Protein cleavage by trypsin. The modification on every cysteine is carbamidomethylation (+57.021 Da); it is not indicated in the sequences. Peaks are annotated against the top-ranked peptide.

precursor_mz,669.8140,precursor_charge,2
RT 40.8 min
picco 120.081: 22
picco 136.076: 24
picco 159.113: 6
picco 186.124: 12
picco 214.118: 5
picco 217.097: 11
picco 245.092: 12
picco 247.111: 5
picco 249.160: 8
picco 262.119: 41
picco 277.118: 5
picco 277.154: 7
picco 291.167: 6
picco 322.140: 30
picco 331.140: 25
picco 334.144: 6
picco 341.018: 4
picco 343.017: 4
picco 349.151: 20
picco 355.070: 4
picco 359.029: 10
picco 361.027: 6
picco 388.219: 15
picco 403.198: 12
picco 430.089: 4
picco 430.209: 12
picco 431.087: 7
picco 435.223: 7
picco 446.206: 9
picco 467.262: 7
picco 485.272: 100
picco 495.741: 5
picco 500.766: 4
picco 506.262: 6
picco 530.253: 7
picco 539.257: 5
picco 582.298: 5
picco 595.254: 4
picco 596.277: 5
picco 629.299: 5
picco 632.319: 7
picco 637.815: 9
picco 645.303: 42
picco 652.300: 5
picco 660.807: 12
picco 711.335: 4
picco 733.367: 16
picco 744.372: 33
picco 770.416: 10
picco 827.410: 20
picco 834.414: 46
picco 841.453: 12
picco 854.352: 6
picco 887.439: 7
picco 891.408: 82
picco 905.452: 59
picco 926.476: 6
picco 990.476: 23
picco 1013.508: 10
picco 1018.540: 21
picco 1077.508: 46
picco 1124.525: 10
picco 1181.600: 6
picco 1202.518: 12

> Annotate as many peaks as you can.
120.081 is imm F, 245.092 is b2-NH3+, 247.111 is VM[+15.9949] internal, 262.119 is b2+, 291.167 is y3+, 331.140 is b3-H2O+, 334.144 is SVM[+15.9949] internal, 349.151 is b3+, 388.219 is y4+, 430.209 is b4-H2O+, 446.206 is y8++, 467.262 is y5-H2O+, 485.272 is y5+, 495.741 is y9++, 530.253 is y10-H2O++, 539.257 is y10++, 595.254 is b5+, 596.277 is y11++, 637.815 is parent-CH4SO++, 645.303 is y6+, 660.807 is parent-H2O++, 744.372 is y7+, 827.410 is y8-CH4SO+, 854.352 is b7+, 891.408 is y8+, 926.476 is y9-CH4SO+, 990.476 is y9+, 1013.508 is y10-CH4SO+, 1077.508 is y10+

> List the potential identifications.
FNSVM[+15.9949]VCPPGSK (near certain)
Likely also present: SAYLATTM[+15.9949]GPGVR [z=2] - 322.140 is b3+, 435.223 is b4+, 506.262 is b5+, 632.319 is y6+, 733.367 is y7+, 834.414 is y8+, 905.452 is y9+, 1018.540 is y10+, 1181.600 is y11+